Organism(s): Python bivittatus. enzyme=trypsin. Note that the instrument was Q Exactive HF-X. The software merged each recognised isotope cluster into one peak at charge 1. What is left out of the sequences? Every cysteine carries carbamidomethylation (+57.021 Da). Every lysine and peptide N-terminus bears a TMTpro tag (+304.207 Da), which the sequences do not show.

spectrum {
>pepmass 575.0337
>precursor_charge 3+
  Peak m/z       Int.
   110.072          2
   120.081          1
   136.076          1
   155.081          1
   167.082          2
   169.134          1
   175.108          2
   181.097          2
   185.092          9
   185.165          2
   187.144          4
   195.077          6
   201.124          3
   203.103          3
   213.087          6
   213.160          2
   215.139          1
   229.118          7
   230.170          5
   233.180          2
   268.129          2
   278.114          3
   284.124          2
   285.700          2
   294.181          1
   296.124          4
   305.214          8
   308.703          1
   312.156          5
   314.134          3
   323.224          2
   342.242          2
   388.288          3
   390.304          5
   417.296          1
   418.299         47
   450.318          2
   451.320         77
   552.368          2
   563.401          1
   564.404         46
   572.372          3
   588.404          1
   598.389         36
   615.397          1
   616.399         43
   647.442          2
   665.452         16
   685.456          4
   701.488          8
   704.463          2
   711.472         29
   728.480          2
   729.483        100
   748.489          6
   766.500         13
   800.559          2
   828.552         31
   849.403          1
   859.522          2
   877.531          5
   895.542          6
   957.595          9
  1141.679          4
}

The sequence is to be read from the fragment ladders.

At charge 3+, a precursor m/z of 575.0337 gives a neutral mass of 1722.079 Da.

In the y series, reading runs from the C-terminus and begins at water plus a proton (19.018):
y1 451.320: +432.302 = K(+304.21)
y2 564.404: +113.084 = L/I
y3 665.452: +101.048 = T
y4 766.500: +101.048 = T
y5 895.542: +129.042 = E
From the final y ion to the whole peptide (MH+): 827.54 = a stretch that the mass alone does not identify

Here is the b series, read from the N-terminus and starting from a proton (1.007):
b1 418.299: +417.292 = L/I with the terminal +304.21
b3 616.399: +198.100 = a mass that would fit P + T
b4 729.483: +113.084 = L/I
b5 828.552: +99.069 = V
b6 957.595: +129.043 = E

Sequence with mass gaps: L(198.100 Da)LVETTLK. Mass does not tell L from I, so L stands for either.

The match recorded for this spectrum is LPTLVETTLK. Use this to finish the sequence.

PT accounts for the 198.100 gap (calc. 198.100).
Its calculated mass is 1722.079 Da, and the precursor gives 1722.079.

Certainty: 99%
Peaks accounted for:
y1: 451.320
y2: 564.404
y3: 665.452
y4: 766.500
y5: 895.542
b1: 418.299
b3: 616.399
b4: 729.483
b5: 828.552
b6: 957.595
y3-H2O: 647.442
y4-H2O: 748.489
y5-H2O: 877.531
b3-H2O: 598.389
b4-H2O: 711.472
b8-H2O: 1141.679
a1: 390.304
a3: 588.404
a4: 701.488
a5: 800.559
int TT-CO: 175.108
int TT-H2O: 185.092
int LV-CO: 185.165
int TL-CO: 187.144
int VE-CO: 201.124
int TT: 203.103
int LV: 213.160
int TL: 215.139
int VE: 229.118
cleaved tag: 305.214